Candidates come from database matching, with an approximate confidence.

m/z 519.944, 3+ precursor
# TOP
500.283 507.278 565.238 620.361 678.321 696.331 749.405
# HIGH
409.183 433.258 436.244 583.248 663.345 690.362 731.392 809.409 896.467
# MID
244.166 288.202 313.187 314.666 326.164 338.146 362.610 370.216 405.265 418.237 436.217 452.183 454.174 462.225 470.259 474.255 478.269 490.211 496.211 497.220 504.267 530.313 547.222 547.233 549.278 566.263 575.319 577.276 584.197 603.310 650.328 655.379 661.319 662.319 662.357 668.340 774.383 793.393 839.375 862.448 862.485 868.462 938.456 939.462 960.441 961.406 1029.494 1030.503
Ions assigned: 436.244 -> y4; 507.278 -> y5; 620.361 -> y6; 749.405 -> y7; 862.485 -> y8; 575.319 -> y11^2; 338.146 -> b3; 409.183 -> b4; 496.211 -> b5; 583.248 -> b6; 696.331 -> b7; 809.409 -> b8; 938.456 -> b9; 731.392 -> y7-H2O; 565.238 -> b6-H2O; 678.321 -> b7-H2O; 668.340 -> a7; 939.462 -> b9 M+1
Candidate: AEHASSLLELASTTK
Confidence in the match: firm
Modifications: none; Theoretical neutral mass: 1556.8046 Da; Share of listed intensity explained: 52%; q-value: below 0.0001; From protein: E3 ubiquitin-protein ligase UBR4 (UBR4, Q5T4S7); Taxon: Homo sapiens

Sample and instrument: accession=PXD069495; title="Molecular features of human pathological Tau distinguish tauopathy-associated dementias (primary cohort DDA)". The analysed material came from Homo sapiens. Recorded for this sample: material: cerebral cortex; clinical group: chronic traumatic encephalopathy; extract: sarkosyl-insoluble fraction. The enzyme used for digestion was trypsin. Note that the instrument was timsTOF Pro.